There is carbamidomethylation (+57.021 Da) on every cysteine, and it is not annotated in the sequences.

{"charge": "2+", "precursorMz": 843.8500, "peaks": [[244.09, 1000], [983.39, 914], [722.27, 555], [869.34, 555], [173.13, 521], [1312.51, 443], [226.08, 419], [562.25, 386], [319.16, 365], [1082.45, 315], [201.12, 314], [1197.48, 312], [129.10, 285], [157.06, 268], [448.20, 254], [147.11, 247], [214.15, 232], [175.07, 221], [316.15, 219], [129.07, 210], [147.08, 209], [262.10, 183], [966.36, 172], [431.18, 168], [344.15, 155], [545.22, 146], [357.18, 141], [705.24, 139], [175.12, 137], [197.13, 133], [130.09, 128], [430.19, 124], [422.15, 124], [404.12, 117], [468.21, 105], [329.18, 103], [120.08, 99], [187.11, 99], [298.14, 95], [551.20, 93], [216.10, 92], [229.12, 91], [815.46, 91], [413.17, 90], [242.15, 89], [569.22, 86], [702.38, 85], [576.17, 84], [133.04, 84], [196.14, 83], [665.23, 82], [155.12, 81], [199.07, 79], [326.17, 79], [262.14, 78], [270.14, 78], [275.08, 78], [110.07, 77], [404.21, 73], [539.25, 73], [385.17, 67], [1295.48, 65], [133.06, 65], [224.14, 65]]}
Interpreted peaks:
147.11,y1 +K
262.14,y2 +D
319.16,y3 +G
448.20,y4 +E
562.25,y5 +N
722.27,y6 +C
869.34,y7 +F
983.39,y8 +N
1082.45,y9 +V
1197.48,y10 +D
1312.51,y11 +D
175.07,b2 +SS
262.10,b3 +S
129.10,y1-H2O
130.09,y1-NH3
430.19,y4-H2O
431.18,y4-NH3
545.22,y5-NH3
705.24,y6-NH3
966.36,y8-NH3
1295.48,y11-NH3
157.06,b2-H2O
244.09,b3-H2O
357.18,b4-H2O
147.08,a2
173.13,int(SL-CO)
201.12,int(SL)
229.12,int(LD)
275.08,int(CN)
298.14,int(SLD-H2O)
316.15,int(SLD)
344.15,int(LDD)
404.12,int(CNE)
422.15,int(NFC)
120.08,imm(F)
133.04,imm(C(cam))
First choice: SSSLDDVNFCNEGDK
How sure: 0.99
Modifications: only the fixed ones
Elemental formula: C67H103N19O30S
Theoretical neutral mass: 1685.6839 Da
Intensity explained: 76%
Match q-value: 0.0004
Order taken from the database: none

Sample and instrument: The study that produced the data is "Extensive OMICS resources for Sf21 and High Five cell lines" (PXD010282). Species listed for the study: Spodoptera frugiperda and Trichoplusia ni. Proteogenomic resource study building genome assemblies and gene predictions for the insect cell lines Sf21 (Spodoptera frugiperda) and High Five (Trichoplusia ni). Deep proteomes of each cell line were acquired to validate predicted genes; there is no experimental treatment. Proteins were cut into peptides with trypsin. Where isotope peaks gave a fragment's charge, it was converted to its singly charged m/z.